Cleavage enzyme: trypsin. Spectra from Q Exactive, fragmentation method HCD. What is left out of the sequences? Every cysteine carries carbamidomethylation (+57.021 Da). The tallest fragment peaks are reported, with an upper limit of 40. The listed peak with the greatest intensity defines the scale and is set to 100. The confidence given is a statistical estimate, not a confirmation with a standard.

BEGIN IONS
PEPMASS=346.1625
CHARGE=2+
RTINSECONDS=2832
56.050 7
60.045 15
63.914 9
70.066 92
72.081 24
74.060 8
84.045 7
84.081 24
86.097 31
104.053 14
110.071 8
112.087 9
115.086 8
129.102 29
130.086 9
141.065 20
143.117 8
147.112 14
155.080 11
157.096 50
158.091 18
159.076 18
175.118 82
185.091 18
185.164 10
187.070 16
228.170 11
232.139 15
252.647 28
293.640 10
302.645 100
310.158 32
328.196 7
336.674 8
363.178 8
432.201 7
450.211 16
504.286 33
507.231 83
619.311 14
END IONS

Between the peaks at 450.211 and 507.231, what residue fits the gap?
They sit 57.020 apart, and that matches glycine (G) (residue mass 57.021).

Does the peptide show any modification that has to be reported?
No, none to report.

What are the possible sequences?
SPGSGMR
Confidence in the match: 0.99

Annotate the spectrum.
* 60.045 = a1
* 70.066 = Imm-P
* 104.053 = Imm-M
* 112.087 = Imm-R-NH3
* 155.080 = int(PG)
* 157.096 = a2
* 158.091 = y1-NH3
* 175.118 = y1
* 185.091 = b2
* 293.640 = y6-H2O++
* 302.645 = y6++
* 363.178 = y3
* 432.201 = y4-H2O
* 450.211 = y4
* 507.231 = y5